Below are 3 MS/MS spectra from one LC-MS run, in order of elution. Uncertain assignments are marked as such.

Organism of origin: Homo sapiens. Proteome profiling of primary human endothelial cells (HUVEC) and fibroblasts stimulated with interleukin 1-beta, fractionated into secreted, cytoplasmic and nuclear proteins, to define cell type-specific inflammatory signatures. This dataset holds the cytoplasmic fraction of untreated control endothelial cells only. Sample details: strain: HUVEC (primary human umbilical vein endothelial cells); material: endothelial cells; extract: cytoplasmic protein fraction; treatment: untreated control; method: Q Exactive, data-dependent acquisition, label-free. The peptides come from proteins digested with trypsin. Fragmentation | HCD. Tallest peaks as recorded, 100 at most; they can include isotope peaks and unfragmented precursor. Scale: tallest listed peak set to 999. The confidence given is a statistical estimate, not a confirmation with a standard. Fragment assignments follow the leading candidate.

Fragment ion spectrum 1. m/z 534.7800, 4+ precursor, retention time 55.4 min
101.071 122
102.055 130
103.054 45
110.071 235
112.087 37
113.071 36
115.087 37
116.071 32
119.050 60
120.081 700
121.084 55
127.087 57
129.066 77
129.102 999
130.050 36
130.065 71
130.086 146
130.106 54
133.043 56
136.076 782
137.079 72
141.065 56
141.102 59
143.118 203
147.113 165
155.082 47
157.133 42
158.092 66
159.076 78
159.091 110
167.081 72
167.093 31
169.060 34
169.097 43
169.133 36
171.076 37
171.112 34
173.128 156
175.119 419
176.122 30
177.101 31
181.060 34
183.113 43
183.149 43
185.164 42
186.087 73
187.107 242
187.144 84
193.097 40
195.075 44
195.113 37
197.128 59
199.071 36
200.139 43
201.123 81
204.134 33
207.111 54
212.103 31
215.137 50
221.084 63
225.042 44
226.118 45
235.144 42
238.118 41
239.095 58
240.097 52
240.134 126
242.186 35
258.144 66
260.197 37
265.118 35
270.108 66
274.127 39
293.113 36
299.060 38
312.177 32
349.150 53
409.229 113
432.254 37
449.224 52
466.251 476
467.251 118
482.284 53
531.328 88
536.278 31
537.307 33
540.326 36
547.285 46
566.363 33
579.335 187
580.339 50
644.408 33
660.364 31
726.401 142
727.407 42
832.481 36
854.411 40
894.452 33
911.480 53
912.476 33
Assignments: 175.119: y1 +R, 312.177: y2 +H, 409.229: y3 +P, 466.251: y4 +G, 579.335: y5 +I, 726.401: y6 +F, 911.480: y8 +GQ, 258.144: b2 +EK, 158.092: y1-NH3, 449.224: y4-NH3, 894.452: y8-NH3, 240.134: b2-H2O, 566.363: b5-H2O, 102.055: a1, 127.087: internal-GP-CO, 143.118: internal-IG-CO, 155.082: internal-GP, 171.112: internal-IG, 186.087: internal-NA, 265.118: internal-YE-CO, 293.113: internal-YE, 349.150: internal-NAY, 101.071: imm(Q), 110.071: imm(H), 112.087: imm(R-NH3), 120.081: imm(F), 136.076: imm(Y), 121.084: imm(F) iso1, 137.079: imm(Y) iso1, 176.122: y1 iso1, 467.251: y4 iso1, 580.339: y5 iso1, 727.407: y6 iso1, 912.476: y8 iso1
Plausible peptides:
  EKKVVYENAYGQFIGPHR via the M+1 peak - 0.55
  EKKVVYEN[+0.9840]AYGQFIGPHR - 0.30

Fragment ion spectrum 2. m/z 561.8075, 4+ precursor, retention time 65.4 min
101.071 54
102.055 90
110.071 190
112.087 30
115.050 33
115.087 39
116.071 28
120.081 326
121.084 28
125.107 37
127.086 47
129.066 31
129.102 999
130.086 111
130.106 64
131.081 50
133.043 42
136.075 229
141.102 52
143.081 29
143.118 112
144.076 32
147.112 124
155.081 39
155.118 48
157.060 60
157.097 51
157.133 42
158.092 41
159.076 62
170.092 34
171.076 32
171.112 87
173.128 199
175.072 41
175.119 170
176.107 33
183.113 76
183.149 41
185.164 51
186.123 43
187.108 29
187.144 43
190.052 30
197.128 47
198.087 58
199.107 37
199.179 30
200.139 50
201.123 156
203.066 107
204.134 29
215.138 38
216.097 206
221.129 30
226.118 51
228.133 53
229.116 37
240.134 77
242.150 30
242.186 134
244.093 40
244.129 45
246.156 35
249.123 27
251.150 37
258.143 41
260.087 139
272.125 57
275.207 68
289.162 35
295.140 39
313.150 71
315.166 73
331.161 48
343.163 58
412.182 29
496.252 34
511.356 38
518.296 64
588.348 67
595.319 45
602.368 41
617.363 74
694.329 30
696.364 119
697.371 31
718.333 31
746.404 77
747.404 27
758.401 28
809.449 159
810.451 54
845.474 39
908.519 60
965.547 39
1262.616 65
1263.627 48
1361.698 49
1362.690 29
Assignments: 147.112: y1 +K, 275.207: y2 +K, 518.296: y4 +NE, 617.363: y5 +V, 746.404: y6 +E, 845.474: y7 +V, 1262.616: y12, 1361.698: y13 +V, 201.123: b2 +LS, 129.102: y1-H2O, 130.086: y1-NH3, 183.113: b2-H2O, 173.128: a2, 102.055: imm(E), 130.106: y1-H2O iso1, 747.404: y6 iso1, 1263.627: y12 iso1, 1362.690: y13 iso1
Plausible peptides:
  LSDGVAVLKVGGTSDVEVNEKK - 0.90

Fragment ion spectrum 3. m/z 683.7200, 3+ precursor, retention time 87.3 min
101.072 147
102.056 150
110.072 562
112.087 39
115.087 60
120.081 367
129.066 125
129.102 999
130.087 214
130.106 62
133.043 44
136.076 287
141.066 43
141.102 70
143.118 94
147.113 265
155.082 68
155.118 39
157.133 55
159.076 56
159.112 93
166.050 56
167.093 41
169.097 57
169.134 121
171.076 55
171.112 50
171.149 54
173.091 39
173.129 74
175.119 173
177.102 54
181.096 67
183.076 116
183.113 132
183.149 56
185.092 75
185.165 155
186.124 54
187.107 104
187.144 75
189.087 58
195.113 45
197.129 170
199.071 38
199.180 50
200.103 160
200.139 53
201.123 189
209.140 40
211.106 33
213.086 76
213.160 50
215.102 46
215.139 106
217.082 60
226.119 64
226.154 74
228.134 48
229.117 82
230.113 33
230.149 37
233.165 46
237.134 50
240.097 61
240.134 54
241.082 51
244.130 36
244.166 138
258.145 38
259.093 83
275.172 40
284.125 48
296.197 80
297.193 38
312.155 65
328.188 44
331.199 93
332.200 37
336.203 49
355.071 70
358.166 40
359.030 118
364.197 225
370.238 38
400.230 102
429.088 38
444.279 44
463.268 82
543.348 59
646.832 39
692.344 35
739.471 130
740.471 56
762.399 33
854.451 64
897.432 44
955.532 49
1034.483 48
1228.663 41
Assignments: 147.113: y1 +K, 244.166: y2 +P, 331.199: y3 +S, 444.279: y4 +L, 543.348: y5 +V, 739.471: y7 +PV, 370.238: y7²⁺, 955.532: y9 +TD, 129.102: y1-H2O, 130.087: y1-NH3, 226.154: y2-H2O, 646.832: b11-NH3²⁺, 101.072: imm(Q), 102.056: imm(E), 120.081: imm(F), 136.076: imm(Y), 130.106: y1-H2O iso1, 332.200: y3 iso1, 740.471: y7 iso1
Plausible peptides:
  VKKYEQGFITDPVVLSPK via the M+1 peak - 0.90